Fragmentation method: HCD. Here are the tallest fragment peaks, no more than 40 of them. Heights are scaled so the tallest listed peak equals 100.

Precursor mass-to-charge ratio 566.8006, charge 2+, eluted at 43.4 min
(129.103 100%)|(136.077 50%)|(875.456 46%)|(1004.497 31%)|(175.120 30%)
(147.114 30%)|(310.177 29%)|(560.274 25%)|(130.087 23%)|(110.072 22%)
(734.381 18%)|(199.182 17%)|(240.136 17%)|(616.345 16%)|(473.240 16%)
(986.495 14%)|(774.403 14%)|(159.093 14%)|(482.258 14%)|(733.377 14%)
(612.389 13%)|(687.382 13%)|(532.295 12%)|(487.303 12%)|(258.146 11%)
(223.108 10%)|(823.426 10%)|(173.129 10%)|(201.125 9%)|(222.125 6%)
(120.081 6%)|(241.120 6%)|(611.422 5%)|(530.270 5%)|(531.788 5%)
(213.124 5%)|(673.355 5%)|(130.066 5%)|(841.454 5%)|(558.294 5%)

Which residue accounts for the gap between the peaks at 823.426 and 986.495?
The interval measures 163.069 and matches tyrosine (Y), residue mass 163.063.

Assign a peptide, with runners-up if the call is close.
KETTLSYYK, secure, 99%

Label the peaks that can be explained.
m/z 129.103: y1-H2O
m/z 130.087: y1-NH3
m/z 136.077: immonium Y
m/z 147.114: y1
m/z 173.129: internal LS-CO
m/z 201.125: internal LS
m/z 240.136: b2-H2O
m/z 241.120: b2-NH3
m/z 258.146: b2
m/z 310.177: y2
m/z 473.240: y3
m/z 560.274: y4
m/z 673.355: y5
m/z 774.403: y6
m/z 823.426: b7
m/z 875.456: y7
m/z 986.495: b8
m/z 1004.497: y8

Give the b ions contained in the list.
b2, b7 and b8.

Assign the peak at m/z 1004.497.
Assignment for m/z 1004.497: y8, i.e. the last 8 residues (ETTLSYYK), charge 1+.

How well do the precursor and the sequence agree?
The mass error is +4.8 ppm, as the calculated m/z is 566.7979.